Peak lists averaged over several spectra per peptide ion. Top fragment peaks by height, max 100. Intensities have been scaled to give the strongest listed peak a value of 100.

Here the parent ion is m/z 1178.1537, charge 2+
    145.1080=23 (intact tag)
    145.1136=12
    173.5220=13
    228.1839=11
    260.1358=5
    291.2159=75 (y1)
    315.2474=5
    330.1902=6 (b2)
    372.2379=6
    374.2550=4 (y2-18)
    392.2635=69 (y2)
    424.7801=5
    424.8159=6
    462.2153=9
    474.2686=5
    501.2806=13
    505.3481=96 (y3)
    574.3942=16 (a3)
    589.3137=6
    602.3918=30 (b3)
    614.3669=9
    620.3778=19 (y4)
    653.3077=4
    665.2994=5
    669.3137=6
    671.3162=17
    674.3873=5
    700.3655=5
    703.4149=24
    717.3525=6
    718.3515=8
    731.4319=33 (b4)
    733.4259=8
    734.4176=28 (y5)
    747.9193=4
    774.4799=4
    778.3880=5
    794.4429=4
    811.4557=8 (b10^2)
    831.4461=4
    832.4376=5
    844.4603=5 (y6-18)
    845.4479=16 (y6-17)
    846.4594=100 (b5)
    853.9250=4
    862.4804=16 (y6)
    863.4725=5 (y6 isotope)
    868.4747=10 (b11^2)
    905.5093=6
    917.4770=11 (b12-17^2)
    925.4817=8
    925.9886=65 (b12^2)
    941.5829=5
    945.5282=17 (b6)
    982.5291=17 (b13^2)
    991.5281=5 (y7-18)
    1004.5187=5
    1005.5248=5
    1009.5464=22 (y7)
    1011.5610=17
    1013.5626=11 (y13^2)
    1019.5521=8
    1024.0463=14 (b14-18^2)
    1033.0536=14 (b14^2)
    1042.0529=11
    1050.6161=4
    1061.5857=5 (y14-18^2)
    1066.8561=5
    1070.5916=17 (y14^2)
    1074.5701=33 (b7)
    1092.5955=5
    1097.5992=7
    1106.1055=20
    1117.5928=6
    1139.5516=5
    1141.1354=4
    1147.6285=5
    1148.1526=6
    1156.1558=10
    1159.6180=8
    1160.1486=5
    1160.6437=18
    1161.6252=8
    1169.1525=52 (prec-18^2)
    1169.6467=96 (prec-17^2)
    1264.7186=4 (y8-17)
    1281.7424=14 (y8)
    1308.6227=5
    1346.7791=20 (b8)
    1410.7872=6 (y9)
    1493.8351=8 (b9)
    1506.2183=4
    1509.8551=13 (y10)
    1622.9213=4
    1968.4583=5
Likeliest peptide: [iTRAQ4plex]-ANK[iTRAQ4plex]EDVEK[iTRAQ4plex]FQNDLTK[iTRAQ4plex]
How sure: secure, 99%
PTMs: an iTRAQ 4-plex tag on the N-terminus, an iTRAQ 4-plex tag on K3, an iTRAQ 4-plex tag on K8 and an iTRAQ 4-plex tag on K15; Monoisotopic mass: 2354.2929 Da; Matched intensity: 71%; Bonds covered: 14 of 14; Protein's organism: Plasmodium falciparum

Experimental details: In terms of species, the sample is from Plasmodium falciparum. Fragment ions were generated by HCD.